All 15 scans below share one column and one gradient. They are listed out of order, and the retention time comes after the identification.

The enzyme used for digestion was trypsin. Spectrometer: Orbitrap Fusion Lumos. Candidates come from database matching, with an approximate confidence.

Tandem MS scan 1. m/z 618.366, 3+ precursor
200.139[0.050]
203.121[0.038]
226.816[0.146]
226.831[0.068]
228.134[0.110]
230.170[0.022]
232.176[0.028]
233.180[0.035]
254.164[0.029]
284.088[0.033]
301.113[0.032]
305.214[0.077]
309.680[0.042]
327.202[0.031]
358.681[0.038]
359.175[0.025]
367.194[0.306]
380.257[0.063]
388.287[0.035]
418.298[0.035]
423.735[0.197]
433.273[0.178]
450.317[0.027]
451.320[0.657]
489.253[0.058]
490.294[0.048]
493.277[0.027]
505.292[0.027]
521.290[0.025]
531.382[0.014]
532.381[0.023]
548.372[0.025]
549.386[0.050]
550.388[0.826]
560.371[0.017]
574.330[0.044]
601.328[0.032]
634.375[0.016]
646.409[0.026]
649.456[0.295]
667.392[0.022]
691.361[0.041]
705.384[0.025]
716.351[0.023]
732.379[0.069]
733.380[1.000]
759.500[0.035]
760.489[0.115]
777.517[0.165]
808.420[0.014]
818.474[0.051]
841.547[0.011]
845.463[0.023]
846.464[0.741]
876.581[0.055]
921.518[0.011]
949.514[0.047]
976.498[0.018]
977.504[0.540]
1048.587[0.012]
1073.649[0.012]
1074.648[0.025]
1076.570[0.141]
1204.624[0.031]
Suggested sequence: (tmtpro)-QGQDLMVQVVK(tmtpro) [99%]
Peak labels: 200.139 -> VQ-CO internal, 228.134 -> VQ internal, 301.113 -> GQD internal, 305.214 -> whole tag, 327.202 -> VQV internal, 359.175 -> MVQ internal, 433.273 -> b1, 451.320 -> y1, 490.294 -> b2, 532.381 -> y2-H2O, 550.388 -> y2, 601.328 -> b3-NH3, 649.456 -> y3, 705.384 -> a4, 716.351 -> b4-NH3, 733.380 -> b4, 759.500 -> y4-H2O, 760.489 -> y4-NH3, 777.517 -> y4, 818.474 -> a5, 846.464 -> b5, 876.581 -> y5, 949.514 -> a6, 977.504 -> b6, 1076.570 -> b7, 1204.624 -> b8
RT (min): 68.8

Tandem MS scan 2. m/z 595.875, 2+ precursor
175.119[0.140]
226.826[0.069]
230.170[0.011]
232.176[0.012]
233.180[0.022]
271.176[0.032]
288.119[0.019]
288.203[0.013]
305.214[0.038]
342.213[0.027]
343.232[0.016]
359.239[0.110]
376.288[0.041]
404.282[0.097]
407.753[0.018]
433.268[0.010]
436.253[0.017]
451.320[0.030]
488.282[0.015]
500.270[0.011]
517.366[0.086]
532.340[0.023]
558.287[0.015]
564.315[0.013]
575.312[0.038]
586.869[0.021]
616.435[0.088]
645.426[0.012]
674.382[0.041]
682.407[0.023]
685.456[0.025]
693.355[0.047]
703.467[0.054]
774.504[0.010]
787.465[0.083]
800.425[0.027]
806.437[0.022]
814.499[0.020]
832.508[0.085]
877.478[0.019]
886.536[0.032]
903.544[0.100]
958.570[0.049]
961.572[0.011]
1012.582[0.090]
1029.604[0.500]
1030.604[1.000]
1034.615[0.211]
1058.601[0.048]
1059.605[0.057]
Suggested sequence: (tmtpro)-VIVSEALR [99%]
Peak labels: 175.119 -> y1, 271.176 -> y2-NH3, 288.119 -> SEA internal, 288.203 -> y2, 305.214 -> whole tag, 342.213 -> y3-NH3, 359.239 -> y3, 376.288 -> a1, 404.282 -> b1, 488.282 -> y4, 517.366 -> b2, 558.287 -> y5-NH3, 575.312 -> y5, 586.869 -> precursor-H2O²⁺, 616.435 -> b3, 674.382 -> y6, 685.456 -> b4-H2O, 703.467 -> b4, 787.465 -> y7, 814.499 -> b5-H2O, 832.508 -> b5, 903.544 -> b6
RT (min): 63.1

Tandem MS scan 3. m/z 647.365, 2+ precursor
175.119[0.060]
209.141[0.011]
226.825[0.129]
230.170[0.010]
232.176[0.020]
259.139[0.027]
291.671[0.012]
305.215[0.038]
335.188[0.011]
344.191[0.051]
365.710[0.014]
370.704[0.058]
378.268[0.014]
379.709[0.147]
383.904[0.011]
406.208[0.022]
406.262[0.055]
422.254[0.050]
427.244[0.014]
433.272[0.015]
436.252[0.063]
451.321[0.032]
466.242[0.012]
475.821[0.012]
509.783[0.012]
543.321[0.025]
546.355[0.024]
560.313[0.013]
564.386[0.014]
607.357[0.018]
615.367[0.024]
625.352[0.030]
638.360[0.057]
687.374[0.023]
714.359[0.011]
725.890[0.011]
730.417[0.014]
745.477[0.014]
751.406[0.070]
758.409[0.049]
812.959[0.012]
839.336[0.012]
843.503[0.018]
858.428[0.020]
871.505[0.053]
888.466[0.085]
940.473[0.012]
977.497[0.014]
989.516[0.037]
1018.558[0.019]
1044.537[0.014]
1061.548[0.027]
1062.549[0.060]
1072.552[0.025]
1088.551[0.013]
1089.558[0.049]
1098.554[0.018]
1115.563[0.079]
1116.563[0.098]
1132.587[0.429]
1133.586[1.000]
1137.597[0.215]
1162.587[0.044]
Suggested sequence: (tmtpro)-THGSALFTR [99%]
Peak labels: 175.119 -> y1, 259.139 -> y2-NH3, 305.215 -> whole tag, 335.188 -> b4-H2O²⁺, 344.191 -> b4²⁺, 370.704 -> b5-H2O²⁺, 378.268 -> a1, 379.709 -> b5²⁺, 406.208 -> y3-NH3, 406.262 -> b1, 427.244 -> b6-H2O²⁺, 436.252 -> b6²⁺, 509.783 -> b7²⁺, 543.321 -> b2, 560.313 -> b8²⁺, 607.357 -> y5, 638.360 -> precursor-H2O²⁺, 687.374 -> b4, 730.417 -> a5, 751.406 -> y7, 758.409 -> b5, 843.503 -> a6, 871.505 -> b6, 888.466 -> y8, 1018.558 -> b7
RT (min): 41.4

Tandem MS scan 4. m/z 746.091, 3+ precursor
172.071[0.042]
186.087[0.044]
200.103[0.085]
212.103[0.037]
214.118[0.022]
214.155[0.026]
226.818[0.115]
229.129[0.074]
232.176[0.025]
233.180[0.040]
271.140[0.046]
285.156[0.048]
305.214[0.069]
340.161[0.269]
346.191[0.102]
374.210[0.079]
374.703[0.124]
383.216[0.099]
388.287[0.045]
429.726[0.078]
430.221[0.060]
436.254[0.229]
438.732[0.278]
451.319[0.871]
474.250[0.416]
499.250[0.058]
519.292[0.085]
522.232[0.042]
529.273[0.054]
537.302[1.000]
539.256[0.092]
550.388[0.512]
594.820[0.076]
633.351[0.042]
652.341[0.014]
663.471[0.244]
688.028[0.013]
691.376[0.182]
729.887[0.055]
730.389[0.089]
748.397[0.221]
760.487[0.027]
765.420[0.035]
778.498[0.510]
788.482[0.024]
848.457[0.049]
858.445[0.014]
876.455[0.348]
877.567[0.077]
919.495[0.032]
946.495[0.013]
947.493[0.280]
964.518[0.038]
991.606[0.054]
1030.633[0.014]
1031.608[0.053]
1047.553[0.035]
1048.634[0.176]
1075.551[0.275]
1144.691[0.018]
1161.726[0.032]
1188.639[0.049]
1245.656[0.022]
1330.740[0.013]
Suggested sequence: (tmtpro)-MTPGGQAQIGNVDLVK(tmtpro) [99%]
Peak labels: 172.071 -> GN internal, 186.087 -> GQ internal, 200.103 -> QA internal, 212.103 -> PGG internal, 214.118 -> NV internal, 271.140 -> GNV internal, 285.156 -> IGN internal, 305.214 -> whole tag, 340.161 -> PGGQ internal, 436.254 -> b1, 451.319 -> y1, 519.292 -> b2-H2O, 537.302 -> b2, 539.256 -> PGGQAQ internal, 550.388 -> y2, 663.471 -> y3, 691.376 -> b4, 730.389 -> b5-H2O, 748.397 -> b5, 760.487 -> y4-H2O, 778.498 -> y4, 848.457 -> a6, 858.445 -> b6-H2O, 876.455 -> b6, 877.567 -> y5, 919.495 -> a7, 947.493 -> b7, 991.606 -> y6, 1031.608 -> y7-NH3, 1047.553 -> a8, 1048.634 -> y7, 1075.551 -> b8, 1144.691 -> y8-NH3, 1188.639 -> b9, 1245.656 -> b10
RT (min): 70.4

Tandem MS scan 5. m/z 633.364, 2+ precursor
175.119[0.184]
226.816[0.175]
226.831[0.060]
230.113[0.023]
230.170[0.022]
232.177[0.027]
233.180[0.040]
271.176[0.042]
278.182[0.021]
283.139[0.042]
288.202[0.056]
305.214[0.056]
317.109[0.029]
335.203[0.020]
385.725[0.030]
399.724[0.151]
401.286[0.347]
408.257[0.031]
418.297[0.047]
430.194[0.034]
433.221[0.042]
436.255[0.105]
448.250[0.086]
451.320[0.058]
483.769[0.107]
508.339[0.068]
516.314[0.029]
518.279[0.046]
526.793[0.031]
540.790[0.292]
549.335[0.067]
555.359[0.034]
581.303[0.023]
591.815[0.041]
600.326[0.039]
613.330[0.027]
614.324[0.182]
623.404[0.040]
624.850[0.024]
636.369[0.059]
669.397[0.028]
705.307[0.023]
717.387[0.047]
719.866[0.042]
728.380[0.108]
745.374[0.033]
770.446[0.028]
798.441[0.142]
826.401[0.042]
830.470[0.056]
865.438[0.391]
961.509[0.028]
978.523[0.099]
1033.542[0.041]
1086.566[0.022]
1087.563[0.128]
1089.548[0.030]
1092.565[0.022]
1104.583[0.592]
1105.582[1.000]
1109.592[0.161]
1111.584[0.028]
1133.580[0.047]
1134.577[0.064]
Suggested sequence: (tmtpro)-MLSNDILR [99%]
Peak labels: 175.119 -> y1, 271.176 -> y2-NH3, 288.202 -> y2, 305.214 -> whole tag, 317.109 -> SND internal, 401.286 -> y3, 408.257 -> a1, 430.194 -> LSND internal, 436.255 -> b1, 516.314 -> y4, 549.335 -> b2, 613.330 -> y5-NH3, 624.850 -> precursor-NH3²⁺, 636.369 -> b3, 717.387 -> y6, 830.470 -> y7, 865.438 -> b5, 978.523 -> b6
RT (min): 68.2

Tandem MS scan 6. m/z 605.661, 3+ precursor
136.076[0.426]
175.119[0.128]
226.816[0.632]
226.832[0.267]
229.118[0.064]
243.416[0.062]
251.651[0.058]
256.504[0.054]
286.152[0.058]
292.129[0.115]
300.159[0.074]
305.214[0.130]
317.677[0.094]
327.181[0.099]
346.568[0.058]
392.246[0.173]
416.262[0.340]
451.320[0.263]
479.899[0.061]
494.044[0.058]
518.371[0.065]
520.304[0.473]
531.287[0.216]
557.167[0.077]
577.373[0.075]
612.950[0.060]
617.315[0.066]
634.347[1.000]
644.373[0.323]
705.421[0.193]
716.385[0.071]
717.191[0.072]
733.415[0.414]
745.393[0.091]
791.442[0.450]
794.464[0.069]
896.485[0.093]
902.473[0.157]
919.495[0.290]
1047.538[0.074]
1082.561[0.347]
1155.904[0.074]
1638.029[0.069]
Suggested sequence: (tmtpro)-SQNVYQFIDLQR [99%]
Peak labels: 136.076 -> Imm-Y, 175.119 -> y1, 229.118 -> ID internal, 286.152 -> y2-NH3, 292.129 -> YQ internal, 305.214 -> whole tag, 392.246 -> b1, 416.262 -> y3, 520.304 -> b2, 531.287 -> y4, 617.315 -> b3-NH3, 634.347 -> b3, 644.373 -> y5, 705.421 -> a4, 716.385 -> b4-NH3, 733.415 -> b4, 791.442 -> y6, 896.485 -> b5, 902.473 -> y7-NH3, 919.495 -> y7, 1082.561 -> y8
RT (min): 74.8

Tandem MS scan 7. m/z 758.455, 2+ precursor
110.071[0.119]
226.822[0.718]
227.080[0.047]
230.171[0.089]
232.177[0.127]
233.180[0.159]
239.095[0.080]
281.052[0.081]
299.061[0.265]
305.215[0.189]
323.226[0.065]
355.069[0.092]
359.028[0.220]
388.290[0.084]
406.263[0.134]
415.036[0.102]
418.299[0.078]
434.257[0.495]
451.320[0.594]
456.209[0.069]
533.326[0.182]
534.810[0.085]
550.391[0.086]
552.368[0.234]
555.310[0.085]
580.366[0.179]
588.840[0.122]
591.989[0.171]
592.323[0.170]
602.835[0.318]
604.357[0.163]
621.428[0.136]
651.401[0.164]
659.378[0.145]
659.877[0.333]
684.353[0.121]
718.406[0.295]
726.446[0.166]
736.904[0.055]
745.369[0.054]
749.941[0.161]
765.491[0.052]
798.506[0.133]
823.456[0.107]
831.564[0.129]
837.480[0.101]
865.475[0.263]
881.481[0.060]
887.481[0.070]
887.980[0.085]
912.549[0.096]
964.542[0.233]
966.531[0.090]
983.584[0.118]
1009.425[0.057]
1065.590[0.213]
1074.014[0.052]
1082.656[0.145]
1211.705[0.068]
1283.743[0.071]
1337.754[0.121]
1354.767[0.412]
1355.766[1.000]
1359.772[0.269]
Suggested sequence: (tmtpro)-EVANFVTK(tmtpro) [99%]
Peak labels: 305.215 -> whole tag, 406.263 -> a1, 434.257 -> b1, 451.320 -> y1, 533.326 -> b2, 552.368 -> y2, 604.357 -> b3, 718.406 -> b4, 749.941 -> precursor-NH3²⁺, 798.506 -> y4, 837.480 -> a5, 865.475 -> b5, 912.549 -> y5, 964.542 -> b6, 983.584 -> y6, 1065.590 -> b7, 1082.656 -> y7
RT (min): 63.7

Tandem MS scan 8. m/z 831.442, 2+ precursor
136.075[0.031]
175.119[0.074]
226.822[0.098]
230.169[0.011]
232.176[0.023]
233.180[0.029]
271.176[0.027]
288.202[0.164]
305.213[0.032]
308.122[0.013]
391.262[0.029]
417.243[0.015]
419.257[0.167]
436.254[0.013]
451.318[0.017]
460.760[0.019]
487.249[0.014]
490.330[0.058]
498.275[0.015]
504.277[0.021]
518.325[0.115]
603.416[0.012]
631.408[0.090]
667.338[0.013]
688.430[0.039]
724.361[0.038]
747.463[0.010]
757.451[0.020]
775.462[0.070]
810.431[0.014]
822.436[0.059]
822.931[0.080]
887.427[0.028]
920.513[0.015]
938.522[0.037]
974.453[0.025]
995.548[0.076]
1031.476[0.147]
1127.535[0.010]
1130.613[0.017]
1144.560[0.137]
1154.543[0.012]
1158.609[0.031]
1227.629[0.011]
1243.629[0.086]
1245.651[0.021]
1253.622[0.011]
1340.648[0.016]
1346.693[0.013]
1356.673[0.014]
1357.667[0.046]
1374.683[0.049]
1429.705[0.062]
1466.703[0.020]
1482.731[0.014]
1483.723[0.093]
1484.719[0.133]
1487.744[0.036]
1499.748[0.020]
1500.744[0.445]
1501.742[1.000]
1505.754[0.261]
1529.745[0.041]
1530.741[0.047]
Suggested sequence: (tmtpro)-NVLGSYGYSEIR [99%]
Peak labels: 136.075 -> Imm-Y, 175.119 -> y1, 271.176 -> y2-NH3, 288.202 -> y2, 305.213 -> whole tag, 308.122 -> GSY internal, 391.262 -> a1, 417.243 -> y3, 419.257 -> b1, 487.249 -> y4-NH3, 490.330 -> a2, 504.277 -> y4, 518.325 -> b2, 603.416 -> a3, 631.408 -> b3, 667.338 -> y5, 688.430 -> b4, 724.361 -> y6, 747.463 -> a5, 757.451 -> b5-H2O, 775.462 -> b5, 822.436 -> precursor-H2O²⁺, 822.931 -> precursor-NH3²⁺, 887.427 -> y7, 920.513 -> b6-H2O, 938.522 -> b6, 974.453 -> y8, 995.548 -> b7, 1031.476 -> y9, 1127.535 -> y10-NH3, 1130.613 -> a8, 1144.560 -> y10, 1158.609 -> b8, 1227.629 -> b9-H2O, 1243.629 -> y11, 1245.651 -> b9, 1346.693 -> a10, 1356.673 -> b10-H2O, 1357.667 -> b10-NH3, 1374.683 -> b10
RT (min): 64.5

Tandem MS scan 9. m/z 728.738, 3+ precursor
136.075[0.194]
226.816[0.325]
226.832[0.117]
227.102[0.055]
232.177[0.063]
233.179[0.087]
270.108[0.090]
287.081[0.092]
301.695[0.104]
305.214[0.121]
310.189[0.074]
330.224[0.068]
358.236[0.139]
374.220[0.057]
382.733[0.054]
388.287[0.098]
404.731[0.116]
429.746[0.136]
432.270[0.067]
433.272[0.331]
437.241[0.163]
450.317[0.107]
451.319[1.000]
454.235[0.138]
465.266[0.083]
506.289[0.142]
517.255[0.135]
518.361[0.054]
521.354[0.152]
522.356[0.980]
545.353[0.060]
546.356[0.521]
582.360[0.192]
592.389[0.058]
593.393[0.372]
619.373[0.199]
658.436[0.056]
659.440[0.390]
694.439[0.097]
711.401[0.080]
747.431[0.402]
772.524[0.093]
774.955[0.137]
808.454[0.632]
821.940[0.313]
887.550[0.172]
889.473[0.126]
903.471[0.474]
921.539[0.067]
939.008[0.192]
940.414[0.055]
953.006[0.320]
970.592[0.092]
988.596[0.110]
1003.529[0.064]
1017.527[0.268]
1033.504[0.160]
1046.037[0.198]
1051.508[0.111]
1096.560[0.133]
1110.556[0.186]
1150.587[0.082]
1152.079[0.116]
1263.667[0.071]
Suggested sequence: (tmtpro)-SNIQC(cam)GSVLLPEMK(tmtpro) [99%]
Peak labels: 305.214 -> whole tag, 404.731 -> y4²⁺, 451.319 -> y1, 506.289 -> b2, 582.360 -> y2, 619.373 -> b3, 711.401 -> y3, 747.431 -> b4, 808.454 -> y4, 921.539 -> y5, 1033.504 -> b7-H2O, 1051.508 -> b7, 1150.587 -> b8, 1263.667 -> b9
RT (min): 74.8

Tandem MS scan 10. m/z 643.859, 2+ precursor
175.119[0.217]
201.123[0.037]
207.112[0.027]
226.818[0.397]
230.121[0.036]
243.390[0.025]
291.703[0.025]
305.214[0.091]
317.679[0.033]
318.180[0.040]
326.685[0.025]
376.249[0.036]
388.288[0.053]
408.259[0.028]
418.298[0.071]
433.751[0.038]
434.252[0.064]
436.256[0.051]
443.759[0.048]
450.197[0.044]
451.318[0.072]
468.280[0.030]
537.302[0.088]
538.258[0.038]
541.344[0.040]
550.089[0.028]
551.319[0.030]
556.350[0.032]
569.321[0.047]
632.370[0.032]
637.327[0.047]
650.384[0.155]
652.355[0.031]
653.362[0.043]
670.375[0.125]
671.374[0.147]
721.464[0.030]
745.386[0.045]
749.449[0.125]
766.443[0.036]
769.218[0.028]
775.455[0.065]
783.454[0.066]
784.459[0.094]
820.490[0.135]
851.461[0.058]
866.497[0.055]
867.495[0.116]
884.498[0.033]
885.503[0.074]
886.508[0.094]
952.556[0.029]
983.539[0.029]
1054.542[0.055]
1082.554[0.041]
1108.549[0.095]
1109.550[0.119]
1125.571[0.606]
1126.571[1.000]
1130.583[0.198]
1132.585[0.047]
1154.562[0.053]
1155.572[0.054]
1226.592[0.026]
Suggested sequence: (tmtpro)-MTLVAYER [99%]
Peak labels: 175.119 -> y1, 305.214 -> whole tag, 408.259 -> a1, 436.256 -> b1, 450.197 -> y3-NH3, 537.302 -> b2, 538.258 -> y4, 632.370 -> b3-H2O, 637.327 -> y5, 650.384 -> b3, 749.449 -> b4, 820.490 -> b5, 851.461 -> y7, 983.539 -> b6
RT (min): 62.3

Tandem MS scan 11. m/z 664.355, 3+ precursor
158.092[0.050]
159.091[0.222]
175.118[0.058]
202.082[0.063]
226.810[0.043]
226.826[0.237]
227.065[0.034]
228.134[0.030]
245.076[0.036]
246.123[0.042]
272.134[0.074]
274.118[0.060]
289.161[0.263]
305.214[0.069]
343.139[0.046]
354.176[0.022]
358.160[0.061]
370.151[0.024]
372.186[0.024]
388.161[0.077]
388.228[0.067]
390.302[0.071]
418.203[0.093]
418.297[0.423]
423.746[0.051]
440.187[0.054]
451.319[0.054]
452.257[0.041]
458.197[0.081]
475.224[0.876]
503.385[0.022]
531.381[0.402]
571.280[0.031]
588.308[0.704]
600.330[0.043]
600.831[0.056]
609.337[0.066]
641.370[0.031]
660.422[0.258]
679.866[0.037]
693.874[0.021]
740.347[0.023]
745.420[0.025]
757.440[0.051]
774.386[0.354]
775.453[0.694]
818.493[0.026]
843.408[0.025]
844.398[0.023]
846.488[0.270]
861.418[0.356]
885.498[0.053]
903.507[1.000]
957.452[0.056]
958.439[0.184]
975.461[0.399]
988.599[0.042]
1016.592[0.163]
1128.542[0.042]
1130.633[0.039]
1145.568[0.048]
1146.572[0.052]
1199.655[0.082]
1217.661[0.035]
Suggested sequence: (tmtpro)-LLEDAGLNSWLGEGGR [99%]
Peak labels: 158.092 -> y1-NH3, 159.091 -> Imm-W, 175.118 -> y1, 202.082 -> NS internal, 227.065 -> ED-H2O internal, 228.134 -> LN internal, 245.076 -> ED internal, 246.123 -> SW-CO internal, 272.134 -> y3-NH3, 274.118 -> SW internal, 289.161 -> y3, 305.214 -> whole tag, 358.160 -> LED internal, 370.151 -> NSW-H2O internal, 372.186 -> GLNS internal, 388.161 -> NSW internal, 390.302 -> a1, 418.203 -> y4, 418.297 -> b1, 458.197 -> y5-NH3, 475.224 -> y5, 503.385 -> a2, 531.381 -> b2, 571.280 -> y6-NH3, 588.308 -> y6, 660.422 -> b3, 757.440 -> b4-H2O, 774.386 -> y7, 775.453 -> b4, 818.493 -> a5, 843.408 -> y8-H2O, 844.398 -> y8-NH3, 846.488 -> b5, 861.418 -> y8, 885.498 -> b6-H2O, 903.507 -> b6, 957.452 -> y9-H2O, 958.439 -> y9-NH3, 975.461 -> y9, 988.599 -> a7, 1016.592 -> b7, 1128.542 -> y11-NH3, 1130.633 -> b8, 1145.568 -> y11, 1146.572 -> y11+i, 1199.655 -> b9-H2O, 1217.661 -> b9
RT (min): 86.4

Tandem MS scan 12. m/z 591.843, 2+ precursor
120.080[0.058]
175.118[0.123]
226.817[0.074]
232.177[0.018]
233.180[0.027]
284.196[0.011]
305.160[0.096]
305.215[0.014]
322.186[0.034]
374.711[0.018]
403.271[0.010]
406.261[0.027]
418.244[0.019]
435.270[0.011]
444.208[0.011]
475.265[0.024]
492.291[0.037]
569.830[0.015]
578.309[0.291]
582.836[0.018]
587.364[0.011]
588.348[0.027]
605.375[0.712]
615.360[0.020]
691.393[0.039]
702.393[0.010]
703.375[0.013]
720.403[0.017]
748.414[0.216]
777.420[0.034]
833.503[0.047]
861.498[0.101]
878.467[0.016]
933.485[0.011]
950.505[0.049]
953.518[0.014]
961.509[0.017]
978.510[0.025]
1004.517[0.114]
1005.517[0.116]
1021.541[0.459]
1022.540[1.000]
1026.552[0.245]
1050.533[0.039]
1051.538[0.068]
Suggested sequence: (tmtpro)-TGDIGLFR [99%]
Peak labels: 120.080 -> Imm-F, 175.118 -> y1, 284.196 -> IGL internal, 305.160 -> y2-NH3, 305.215 -> whole tag, 322.186 -> y2, 406.261 -> b1, 418.244 -> y3-NH3, 435.270 -> y3, 475.265 -> y4-NH3, 492.291 -> y4, 578.309 -> b3, 582.836 -> precursor-H2O²⁺, 588.348 -> y5-NH3, 605.375 -> y5, 691.393 -> b4, 702.393 -> y6-H2O, 703.375 -> y6-NH3, 720.403 -> y6, 748.414 -> b5, 777.420 -> y7, 833.503 -> a6, 861.498 -> b6
RT (min): 65.8

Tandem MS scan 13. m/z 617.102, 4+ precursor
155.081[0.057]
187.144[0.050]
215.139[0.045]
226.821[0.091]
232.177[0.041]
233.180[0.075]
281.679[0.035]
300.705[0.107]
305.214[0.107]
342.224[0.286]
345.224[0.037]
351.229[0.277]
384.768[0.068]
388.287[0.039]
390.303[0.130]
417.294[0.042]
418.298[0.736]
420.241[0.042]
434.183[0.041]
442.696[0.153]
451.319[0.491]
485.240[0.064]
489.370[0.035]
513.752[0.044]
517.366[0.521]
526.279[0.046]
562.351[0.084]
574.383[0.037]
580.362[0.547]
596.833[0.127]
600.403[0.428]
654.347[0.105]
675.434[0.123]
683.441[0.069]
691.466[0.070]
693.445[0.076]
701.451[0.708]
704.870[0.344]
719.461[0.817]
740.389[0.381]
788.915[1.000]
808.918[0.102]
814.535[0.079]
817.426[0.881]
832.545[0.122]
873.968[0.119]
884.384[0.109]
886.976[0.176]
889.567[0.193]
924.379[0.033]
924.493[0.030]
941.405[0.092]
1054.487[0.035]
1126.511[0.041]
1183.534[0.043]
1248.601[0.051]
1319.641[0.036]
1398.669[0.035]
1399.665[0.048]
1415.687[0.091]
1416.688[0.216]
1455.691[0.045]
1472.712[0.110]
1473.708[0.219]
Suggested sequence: (tmtpro)-IVTTLGPATDRDNNLEK(tmtpro) [99%]
Peak labels: 155.081 -> GP internal, 187.144 -> TL-CO internal, 215.139 -> TL internal, 281.679 -> y2-H2O²⁺, 305.214 -> whole tag, 390.303 -> a1, 418.298 -> b1, 451.319 -> y1, 489.370 -> a2, 517.366 -> b2, 526.279 -> y11³⁺, 562.351 -> y2-H2O, 580.362 -> y2, 596.833 -> y7²⁺, 600.403 -> b3-H2O, 654.347 -> y8²⁺, 675.434 -> y3-H2O, 691.466 -> a4, 693.445 -> y3, 701.451 -> b4-H2O, 704.870 -> y9²⁺, 719.461 -> b4, 740.389 -> y10²⁺, 788.915 -> y11²⁺, 808.918 -> y12-NH3²⁺, 814.535 -> b5-H2O, 817.426 -> y12²⁺, 832.545 -> b5, 873.968 -> y13²⁺, 886.976 -> b14²⁺, 889.567 -> b6, 924.493 -> y14²⁺
RT (min): 63.6

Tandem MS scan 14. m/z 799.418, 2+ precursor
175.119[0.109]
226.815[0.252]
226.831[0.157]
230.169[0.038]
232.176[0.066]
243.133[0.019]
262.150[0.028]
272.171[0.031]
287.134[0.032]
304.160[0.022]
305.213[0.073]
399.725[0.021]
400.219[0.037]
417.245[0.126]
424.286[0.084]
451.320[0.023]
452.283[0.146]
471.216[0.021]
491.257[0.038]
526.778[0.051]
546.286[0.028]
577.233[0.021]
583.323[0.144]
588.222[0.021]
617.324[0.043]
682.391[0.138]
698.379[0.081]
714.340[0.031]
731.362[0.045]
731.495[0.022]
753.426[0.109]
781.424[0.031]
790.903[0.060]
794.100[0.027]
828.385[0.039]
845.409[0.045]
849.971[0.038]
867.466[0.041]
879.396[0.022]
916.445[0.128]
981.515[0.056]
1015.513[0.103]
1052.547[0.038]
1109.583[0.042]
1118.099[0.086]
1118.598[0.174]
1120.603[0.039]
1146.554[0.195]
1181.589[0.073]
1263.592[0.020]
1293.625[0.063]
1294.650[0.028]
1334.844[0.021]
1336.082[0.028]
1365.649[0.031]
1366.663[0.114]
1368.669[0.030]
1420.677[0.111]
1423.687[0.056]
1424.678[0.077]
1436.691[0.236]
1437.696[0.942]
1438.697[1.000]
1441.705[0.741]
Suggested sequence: (tmtpro)-FMVANNAELER [99%]
Peak labels: 175.119 -> y1, 287.134 -> y2-NH3, 304.160 -> y2, 305.213 -> whole tag, 400.219 -> y3-NH3, 417.245 -> y3, 424.286 -> a1, 452.283 -> b1, 546.286 -> y4, 583.323 -> b2, 617.324 -> y5, 682.391 -> b3, 714.340 -> y6-NH3, 731.362 -> y6, 753.426 -> b4, 790.903 -> precursor-NH3²⁺, 828.385 -> y7-NH3, 845.409 -> y7, 867.466 -> b5, 916.445 -> y8, 981.515 -> b6, 1015.513 -> y9, 1052.547 -> b7, 1146.554 -> y10, 1181.589 -> b8
RT (min): 63.8

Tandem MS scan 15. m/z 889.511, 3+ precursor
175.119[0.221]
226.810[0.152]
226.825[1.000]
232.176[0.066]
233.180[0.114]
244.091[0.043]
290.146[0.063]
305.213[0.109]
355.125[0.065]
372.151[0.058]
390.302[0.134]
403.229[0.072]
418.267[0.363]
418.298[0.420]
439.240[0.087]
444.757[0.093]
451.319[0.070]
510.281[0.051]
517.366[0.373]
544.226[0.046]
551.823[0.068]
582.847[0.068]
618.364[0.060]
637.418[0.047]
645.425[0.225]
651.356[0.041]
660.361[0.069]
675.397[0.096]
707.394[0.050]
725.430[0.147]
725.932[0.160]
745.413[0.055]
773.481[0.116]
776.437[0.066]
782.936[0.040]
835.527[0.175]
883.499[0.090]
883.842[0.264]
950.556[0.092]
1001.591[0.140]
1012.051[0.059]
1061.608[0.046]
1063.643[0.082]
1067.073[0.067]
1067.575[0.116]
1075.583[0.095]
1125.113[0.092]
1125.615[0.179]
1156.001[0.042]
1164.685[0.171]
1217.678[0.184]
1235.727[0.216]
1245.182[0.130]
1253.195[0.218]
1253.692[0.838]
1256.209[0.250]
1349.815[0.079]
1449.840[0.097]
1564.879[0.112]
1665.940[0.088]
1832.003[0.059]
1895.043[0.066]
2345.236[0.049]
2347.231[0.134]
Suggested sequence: (tmtpro)-LVQQDLTDTLATLDK(tmtpro)IDR [99%]
Peak labels: 175.119 -> y1, 244.091 -> QD internal, 290.146 -> y2, 305.213 -> whole tag, 372.151 -> QQD internal, 390.302 -> a1, 403.229 -> y3, 418.267 -> y4²⁺, 418.298 -> b1, 517.366 -> b2, 582.847 -> y7²⁺, 618.364 -> y8²⁺, 645.425 -> b3, 725.430 -> y10²⁺, 725.932 -> y10²⁺+i, 773.481 -> b4, 782.936 -> y11²⁺, 835.527 -> y4, 883.499 -> precursor-H2O³⁺, 883.842 -> precursor-NH3³⁺, 950.556 -> y5, 1001.591 -> b6, 1063.643 -> y6, 1067.073 -> y16-NH3²⁺, 1067.575 -> y16-NH3²⁺+i, 1075.583 -> y16²⁺, 1125.113 -> y17²⁺, 1125.615 -> y17²⁺+i, 1164.685 -> y7, 1217.678 -> b8, 1235.727 -> y8, 1449.840 -> y10, 1564.879 -> y11, 1665.940 -> y12, 1832.003 -> b14
RT (min): 89.2